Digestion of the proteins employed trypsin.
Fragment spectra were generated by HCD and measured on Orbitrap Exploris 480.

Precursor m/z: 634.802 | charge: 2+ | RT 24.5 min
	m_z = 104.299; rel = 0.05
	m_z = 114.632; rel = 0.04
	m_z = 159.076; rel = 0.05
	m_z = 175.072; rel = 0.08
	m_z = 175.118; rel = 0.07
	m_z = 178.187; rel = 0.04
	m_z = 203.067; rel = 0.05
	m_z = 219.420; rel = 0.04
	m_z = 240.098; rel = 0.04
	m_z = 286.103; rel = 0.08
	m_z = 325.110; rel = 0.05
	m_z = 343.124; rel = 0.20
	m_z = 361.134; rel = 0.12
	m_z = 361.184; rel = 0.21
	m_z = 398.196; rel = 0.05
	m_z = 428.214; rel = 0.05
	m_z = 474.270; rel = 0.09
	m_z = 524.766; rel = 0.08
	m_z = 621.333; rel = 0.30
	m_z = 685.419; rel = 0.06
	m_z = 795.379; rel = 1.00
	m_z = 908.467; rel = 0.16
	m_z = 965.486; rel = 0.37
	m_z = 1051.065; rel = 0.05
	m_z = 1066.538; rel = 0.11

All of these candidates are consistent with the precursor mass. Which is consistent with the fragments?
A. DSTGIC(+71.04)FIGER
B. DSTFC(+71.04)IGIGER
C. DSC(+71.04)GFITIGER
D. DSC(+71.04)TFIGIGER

DSTGIC(+71.04)FIGER, candidate A. Match counts for b and y ions: 11 for A, 6 for B, 5 for C and 5 for D.

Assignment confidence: 0.90
Annotated peaks:
175.118	y1
361.184	y3
474.270	y4
621.333	y5
795.379	y6
398.196	y6++
908.467	y7
965.486	y8
1066.538	y9
203.067	b2
361.134	b4
524.766	y9-H2O++
286.103	b3-H2O
343.124	b4-H2O
175.072	a2
159.076	internal-TG